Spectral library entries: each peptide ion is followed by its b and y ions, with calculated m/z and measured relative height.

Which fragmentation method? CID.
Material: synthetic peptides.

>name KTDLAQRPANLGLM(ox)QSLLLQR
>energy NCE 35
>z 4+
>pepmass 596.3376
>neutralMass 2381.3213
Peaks
173.092,1% [b3^2];
175.119,3% [y1];
208.634,1% [y3^2];
230.150,1% [b2];
265.153,4% [b5^2];
265.176,4% [y4^2];
303.178,16% [y2];
304.175,3% [b8^3];
321.719,5% [y5^2];
327.854,1% [b9^3];
329.182,1% [b6^2];
345.177,2% [b3];
365.235,3% [y6^2];
407.233,2% [b7^2];
416.262,60% [y3];
422.570,1% [b12^3];
429.264,4% [y7^2];
458.261,2% [b4];
491.277,2% [b9^2];
502.781,12% [y8^2];
509.277,61% [b14^3];
529.298,100% [b5];
529.346,100% [y4];
548.299,6% [b10^2];
551.963,34% [b15^3];
559.324,6% [y9^2];
575.998,90% [y15^3];
580.974,71% [b16^3];
587.834,84% [y10^2];
604.841,4% [b11^2];
618.668,30% [b17^3];
618.684,30% [y16^3];
633.352,24% [b12^2];
642.363,49% [y17^3];
642.430,49% [y5];
644.376,6% [y11^2];
656.363,66% [b18^3];
657.357,22% [b6];
689.894,77% [b13^2];
694.058,36% [b19^3];
701.398,3% [y12^2];
718.400,1% [y19^3];
729.462,22% [y6];
736.744,14% [b20^3];
736.916,14% [y13^2];
763.411,45% [b14^2];
785.443,1% [y14^2];
813.458,1% [b7];
827.441,18% [b15^2];
857.520,18% [y7];
870.957,23% [b16^2];
927.499,43% [b17^2];
927.523,43% [y16^2];
981.548,1% [b9];
984.041,16% [b18^2];
1004.556,2% [y8];
1019.583,1% [y18^2];
1040.583,1% [b19^2];
1095.591,1% [b10];
1117.640,1% [y9];
1174.661,1% [y10];
1401.788,1% [y12]

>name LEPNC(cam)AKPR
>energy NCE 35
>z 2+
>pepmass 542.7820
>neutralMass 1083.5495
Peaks
175.119,1% [y1];
236.156,1% [y4^2];
243.134,3% [b2];
272.172,4% [y2];
340.187,1% [b3];
373.192,1% [y6^2];
400.267,1% [y3];
407.200,1% [b7^2];
421.719,100% [y7^2];
454.230,1% [b4];
471.304,2% [y4];
486.240,2% [y8^2];
614.260,1% [b5];
631.334,2% [y5];
685.297,1% [b6];
745.377,1% [y6];
813.392,1% [b7];
842.430,14% [y7];
910.445,1% [b8];
971.473,1% [y8]

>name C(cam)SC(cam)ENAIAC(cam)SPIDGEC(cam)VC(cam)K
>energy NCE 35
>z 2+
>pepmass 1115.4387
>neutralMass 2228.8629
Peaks
406.212,1% [y3];
408.101,1% [b3];
537.143,2% [b4];
539.239,1% [y9^2];
566.242,6% [y4];
651.186,3% [b5];
662.770,1% [y11^2];
695.285,2% [y5];
698.289,1% [y12^2];
722.223,5% [b6];
752.307,20% [y6];
790.349,5% [y14^2];
835.307,14% [b7];
847.371,1% [y15^2];
867.333,18% [y7];
906.344,8% [b8];
911.892,1% [y16^2];
980.418,1% [y8];
991.907,3% [y17^2];
1035.423,1% [y18^2];
1066.375,11% [b9];
1077.470,37% [y9];
1153.407,8% [b10];
1164.502,38% [y10];
1250.460,1% [b11];
1324.533,30% [y11];
1363.544,8% [b12];
1395.570,100% [y12];
1478.571,8% [b13];
1508.654,20% [y13];
1535.592,1% [b14];
1579.691,6% [y14];
1664.635,4% [b15];
1693.734,5% [y15];
1822.777,1% [y16];
1824.666,1% [b16];
1923.734,3% [b17];
1982.807,1% [y17]

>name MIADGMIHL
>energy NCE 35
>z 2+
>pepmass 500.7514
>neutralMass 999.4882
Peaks
245.132,28% [b2];
257.146,1% [y4^2];
269.161,3% [y2];
316.169,7% [b3];
343.171,1% [y6^2];
378.689,1% [y7^2];
382.245,3% [y3];
431.196,5% [b4];
435.204,10% [b8^2];
435.231,10% [y8^2];
488.217,1% [b5];
513.285,1% [y4];
570.307,9% [y5];
619.258,1% [b6];
685.334,13% [y6];
732.342,2% [b7];
756.371,100% [y7];
869.401,7% [b8];
869.455,7% [y8]

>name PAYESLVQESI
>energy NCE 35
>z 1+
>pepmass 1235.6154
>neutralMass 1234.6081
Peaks
348.177,1% [y3];
461.203,37% [b4];
476.235,3% [y4];
548.235,13% [b5];
575.304,3% [y5];
661.319,44% [b6];
688.388,3% [y6];
760.388,80% [b7];
775.420,6% [y7];
888.446,45% [b8];
904.462,4% [y8];
1017.489,100% [b9];
1067.526,5% [y9];
1104.521,63% [b10];
1138.563,1% [y10]

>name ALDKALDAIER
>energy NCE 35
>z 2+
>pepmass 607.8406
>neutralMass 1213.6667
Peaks
175.119,2% [y1];
185.128,2% [b2];
300.155,5% [b3];
302.158,1% [y5^2];
304.162,5% [y2];
417.246,5% [y3];
428.250,12% [b4];
456.263,2% [b9^2];
458.267,32% [y8^2];
488.283,74% [y4];
499.287,23% [b5];
515.780,59% [y9^2];
520.785,2% [b10^2];
572.322,10% [y10^2];
603.310,18% [y5];
612.372,1% [b6];
716.394,66% [y6];
727.398,40% [b7];
787.431,100% [y7];
798.436,2% [b8];
911.520,4% [b9];
915.526,10% [y8];
1030.553,17% [y9];
1040.562,6% [b10]

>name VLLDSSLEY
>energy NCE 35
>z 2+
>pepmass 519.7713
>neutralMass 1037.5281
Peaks
182.081,48% [y1];
213.160,4% [b2];
311.124,9% [y2];
326.244,3% [b3];
424.208,6% [y3];
441.271,7% [b4];
511.240,41% [y4];
528.303,5% [b5];
598.272,6% [y5];
615.335,5% [b6];
713.299,5% [y6];
728.419,18% [b7];
826.383,3% [y7];
857.461,100% [b8];
939.467,1% [y8]

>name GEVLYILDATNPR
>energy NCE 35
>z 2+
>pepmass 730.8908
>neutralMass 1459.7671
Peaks
272.172,86% [y2];
286.140,6% [b3];
337.167,1% [y6^2];
386.215,83% [y3];
399.224,11% [b4];
450.251,2% [y8^2];
487.262,36% [y4];
531.783,3% [y9^2];
558.299,29% [y5];
562.287,25% [b5];
588.325,6% [y10^2];
637.859,14% [y11^2];
673.326,77% [y6];
675.371,47% [b6];
702.380,5% [y12^2];
786.410,49% [y7];
788.455,57% [b7];
899.495,44% [y8];
903.482,28% [b8];
974.519,36% [b9];
1062.558,24% [y9];
1075.567,100% [b10];
1175.642,7% [y10];
1189.610,89% [b11];
1274.710,1% [y11];
1286.663,1% [b12]

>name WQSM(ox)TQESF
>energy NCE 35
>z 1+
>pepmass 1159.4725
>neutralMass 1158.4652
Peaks
382.161,6% [y3];
402.177,2% [b3];
510.219,5% [y4];
549.213,11% [b4];
611.267,15% [y5];
650.260,20% [b5];
758.303,7% [y6];
778.319,30% [b6];
845.335,100% [y7];
907.361,87% [b7];
973.393,4% [y8];
994.393,58% [b8]